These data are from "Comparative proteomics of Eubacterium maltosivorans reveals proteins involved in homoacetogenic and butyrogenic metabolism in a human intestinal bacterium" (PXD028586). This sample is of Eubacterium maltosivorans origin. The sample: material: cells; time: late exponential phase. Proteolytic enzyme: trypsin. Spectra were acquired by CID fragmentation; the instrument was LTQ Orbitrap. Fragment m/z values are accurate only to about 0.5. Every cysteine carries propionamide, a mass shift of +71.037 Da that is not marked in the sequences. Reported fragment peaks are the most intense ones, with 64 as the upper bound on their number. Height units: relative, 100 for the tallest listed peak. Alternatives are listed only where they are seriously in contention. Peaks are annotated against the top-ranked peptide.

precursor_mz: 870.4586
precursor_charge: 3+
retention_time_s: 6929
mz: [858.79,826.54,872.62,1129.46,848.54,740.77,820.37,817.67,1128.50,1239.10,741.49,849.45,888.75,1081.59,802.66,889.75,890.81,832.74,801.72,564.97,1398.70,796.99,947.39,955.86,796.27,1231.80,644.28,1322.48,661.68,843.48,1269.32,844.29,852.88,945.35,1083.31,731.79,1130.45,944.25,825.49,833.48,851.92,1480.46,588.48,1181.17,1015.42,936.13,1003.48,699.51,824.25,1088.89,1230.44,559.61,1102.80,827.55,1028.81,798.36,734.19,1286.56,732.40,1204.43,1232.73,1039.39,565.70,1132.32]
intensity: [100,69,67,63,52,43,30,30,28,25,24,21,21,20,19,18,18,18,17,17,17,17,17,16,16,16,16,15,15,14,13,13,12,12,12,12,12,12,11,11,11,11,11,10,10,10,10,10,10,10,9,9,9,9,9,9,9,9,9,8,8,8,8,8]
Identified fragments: 565.70 y11(2+) | 644.28 y13(2+) | 699.51 y7 | 740.77 b14(2+) | 798.36 y8 | 826.54 b24(3+) | 945.35 y9 | 1015.42 y10-17 or b19-18(2+) | 1081.59 b21(2+) | 1129.46 y11 | 1130.45 y11+i | 1230.44 y12 or b24-18(2+)
Proposed sequence: DALKPNLVQTLEGTPSFVHGGPFAN (probable)
PTMs: none | Calculated mass: 2608.3286 Da | Error: +9.7 ppm | Matched intensity: 23% | Backbone bonds with an ion: 7 of 24 | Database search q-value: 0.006 | Observed mass: 2608.354 Da | Residues whose order the peaks leave open: D1-E12, G13-T14, P15-S16, H19-G21, P22-A24